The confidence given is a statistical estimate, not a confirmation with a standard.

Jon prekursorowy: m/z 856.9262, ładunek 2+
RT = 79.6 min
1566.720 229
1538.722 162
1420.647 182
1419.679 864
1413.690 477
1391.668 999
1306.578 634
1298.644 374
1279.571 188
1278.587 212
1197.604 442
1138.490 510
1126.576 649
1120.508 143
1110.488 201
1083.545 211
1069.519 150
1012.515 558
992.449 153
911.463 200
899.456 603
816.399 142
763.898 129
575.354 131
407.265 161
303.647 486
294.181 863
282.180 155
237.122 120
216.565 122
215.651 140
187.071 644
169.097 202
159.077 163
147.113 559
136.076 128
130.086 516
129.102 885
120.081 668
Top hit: no confident match

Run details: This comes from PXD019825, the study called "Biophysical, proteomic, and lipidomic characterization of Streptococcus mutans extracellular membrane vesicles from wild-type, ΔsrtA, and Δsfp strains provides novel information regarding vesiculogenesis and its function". The sample derives from Streptococcus mutans serotype C. Streptococcus mutans wild type and deletion mutants of sortase A and the 4'-phosphopantetheinyl transferase Sfp were compared. These runs are the proteomes of cytoplasmic membrane preparations from each strain. The design tests how the gene deletions change the membrane proteome. The sample: material: cytoplasmic membrane; medium: Terleckyj defined medium; genotype: srtA deletion. The proteins were cleaved with trypsin. Measurements were performed with Q Exactive HF as the instrument.